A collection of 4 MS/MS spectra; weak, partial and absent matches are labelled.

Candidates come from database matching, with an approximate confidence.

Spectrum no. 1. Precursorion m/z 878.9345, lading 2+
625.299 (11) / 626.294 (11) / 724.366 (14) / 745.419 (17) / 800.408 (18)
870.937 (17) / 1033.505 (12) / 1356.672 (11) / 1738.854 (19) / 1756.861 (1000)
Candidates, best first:
1. SALEHSVQC(+57.02)AVDVK(+58.01)R: 35%
Fragment matches:
1756.861 precursor+
745.419 y6+
724.366 b7+
1033.505 y8+
625.299 b6+
1356.672 y11+

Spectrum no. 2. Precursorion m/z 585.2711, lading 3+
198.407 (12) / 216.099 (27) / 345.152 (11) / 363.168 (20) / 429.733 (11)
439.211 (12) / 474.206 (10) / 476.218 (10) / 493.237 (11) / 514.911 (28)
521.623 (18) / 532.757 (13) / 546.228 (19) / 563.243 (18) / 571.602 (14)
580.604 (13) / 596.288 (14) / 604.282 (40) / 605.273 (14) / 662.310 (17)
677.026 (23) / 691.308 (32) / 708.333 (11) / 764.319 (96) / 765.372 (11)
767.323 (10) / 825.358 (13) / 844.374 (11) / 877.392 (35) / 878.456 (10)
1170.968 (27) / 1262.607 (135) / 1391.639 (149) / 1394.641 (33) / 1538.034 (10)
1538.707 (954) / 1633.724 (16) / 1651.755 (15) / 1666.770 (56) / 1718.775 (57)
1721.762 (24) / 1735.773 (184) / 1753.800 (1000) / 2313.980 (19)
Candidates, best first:
1. SQFEAQK(+58.01)IC(+57.02)YEHR: 75%
Fragment matches:
1753.800 precursor+
1538.707 y11+
1391.639 y10+
1262.607 y9+
764.319 y5+
1666.770 y12+
604.282 y4+
877.392 b7+
691.308 b6+
216.099 b2+
363.168 b3+
546.228 b5-NH3+
563.243 b5+
596.288 y8++
825.358 y12-NH3++
439.211 b7++
345.152 b3-H2O+
474.206 b4-H2O+
476.218 int QFEA

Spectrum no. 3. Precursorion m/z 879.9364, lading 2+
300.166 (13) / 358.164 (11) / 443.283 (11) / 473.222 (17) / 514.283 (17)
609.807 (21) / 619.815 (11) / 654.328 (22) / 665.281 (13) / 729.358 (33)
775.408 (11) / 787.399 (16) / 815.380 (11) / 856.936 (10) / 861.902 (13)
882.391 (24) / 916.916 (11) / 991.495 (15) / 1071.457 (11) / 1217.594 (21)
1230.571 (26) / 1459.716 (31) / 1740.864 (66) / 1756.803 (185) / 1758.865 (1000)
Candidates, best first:
1. EGLELPEDEEEKKK(+86.04): 15%
2. EGLELPEDEEEK(+86.04)KK: 10%
3. EGLELPEDEEEKK(+86.04)K: 10%
Fragment matches (best match):
1758.865 precursor+
1459.716 y11+
1217.594 y9+
991.495 y7+

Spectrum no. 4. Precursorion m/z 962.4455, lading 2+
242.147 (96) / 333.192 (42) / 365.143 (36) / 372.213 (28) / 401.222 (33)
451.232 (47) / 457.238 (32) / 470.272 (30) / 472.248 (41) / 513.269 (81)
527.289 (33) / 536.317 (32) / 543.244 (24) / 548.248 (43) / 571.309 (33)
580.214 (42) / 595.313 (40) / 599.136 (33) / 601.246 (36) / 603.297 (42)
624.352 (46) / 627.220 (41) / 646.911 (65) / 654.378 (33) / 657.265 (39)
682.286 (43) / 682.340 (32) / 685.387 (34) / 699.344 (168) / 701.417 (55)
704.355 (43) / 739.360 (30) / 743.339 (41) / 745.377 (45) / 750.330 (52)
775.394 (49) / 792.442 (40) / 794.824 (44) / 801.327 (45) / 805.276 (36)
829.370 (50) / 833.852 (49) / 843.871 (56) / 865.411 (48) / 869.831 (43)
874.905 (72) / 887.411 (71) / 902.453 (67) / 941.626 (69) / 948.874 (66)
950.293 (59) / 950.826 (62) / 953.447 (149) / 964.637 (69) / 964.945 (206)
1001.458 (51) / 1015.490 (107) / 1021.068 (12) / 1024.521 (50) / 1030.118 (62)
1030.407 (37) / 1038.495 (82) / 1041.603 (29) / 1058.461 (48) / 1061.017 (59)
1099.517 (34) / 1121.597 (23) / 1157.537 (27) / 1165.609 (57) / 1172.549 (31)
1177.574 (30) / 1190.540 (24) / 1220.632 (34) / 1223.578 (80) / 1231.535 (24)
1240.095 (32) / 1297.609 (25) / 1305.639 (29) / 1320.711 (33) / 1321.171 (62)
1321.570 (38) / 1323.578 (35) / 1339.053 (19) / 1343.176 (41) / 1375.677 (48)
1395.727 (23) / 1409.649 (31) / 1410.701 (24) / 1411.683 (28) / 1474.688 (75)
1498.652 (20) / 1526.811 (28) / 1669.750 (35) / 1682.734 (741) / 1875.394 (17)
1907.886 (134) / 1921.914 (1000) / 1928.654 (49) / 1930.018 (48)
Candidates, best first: unassigned

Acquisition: This sample is of Mus musculus origin. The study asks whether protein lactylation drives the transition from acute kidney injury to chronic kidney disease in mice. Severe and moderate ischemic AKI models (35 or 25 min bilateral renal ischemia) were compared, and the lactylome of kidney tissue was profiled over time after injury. Proteins were digested with trypsin. The instrument in this experiment was timsTOF Pro. Fragment peaks have been charge-reduced to 1+ wherever their charge could be determined.